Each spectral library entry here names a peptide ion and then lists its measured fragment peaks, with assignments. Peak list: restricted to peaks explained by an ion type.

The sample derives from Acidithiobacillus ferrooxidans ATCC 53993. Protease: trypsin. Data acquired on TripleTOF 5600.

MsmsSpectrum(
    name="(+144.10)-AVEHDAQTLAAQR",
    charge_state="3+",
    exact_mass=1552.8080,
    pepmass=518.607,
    mzs=np.array([978.468, 973.503, 895.456, 858.484, 787.440, 770.424, 769.432, 767.381, 696.342, 659.382, 581.319, 558.335, 553.319, 448.226, 444.259, 428.221, 416.267, 374.217, 315.214, 253.092, 200.102, 188.153, 175.120, 110.072]),
    intensities=np.array([0.079, 0.069, 0.043, 0.156, 0.204, 0.149, 0.045, 0.122, 0.685, 0.375, 0.107, 0.304, 0.094, 0.103, 1.000, 0.050, 0.145, 0.161, 0.196, 0.070, 0.076, 0.075, 0.108, 0.432]),
    annotation=["b8-18", "y9", "b7", "y8", "y7", "y7-17", "y7-18", "b6", "b5", "y6", "b4", "y5", "a4", "b7^2", "b3", "y4-17", "a3", "y3", "b2", "int. HD", "int. AQ", "a1", "y1", "imm. H"]
)
How sure: 99%

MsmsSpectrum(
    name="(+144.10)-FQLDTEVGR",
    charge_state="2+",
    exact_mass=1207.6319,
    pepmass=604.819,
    mzs=np.array([1208.627, 917.467, 900.445, 899.455, 878.449, 860.433, 789.404, 676.321, 648.341, 561.287, 533.325, 460.245, 420.234, 331.215, 292.173, 264.185, 175.115]),
    intensities=np.array([1.000, 0.592, 0.189, 0.112, 0.227, 0.093, 0.335, 0.263, 0.378, 0.866, 0.164, 0.101, 0.252, 0.281, 0.190, 0.110, 0.239]),
    annotation=["precursor", "y8", "y8-17", "y8-18", "b6", "b6-18", "y7", "y6", "b4", "y5", "b3", "y4", "b2", "y3", "b1", "a1", "y1"]
)
How sure: 99%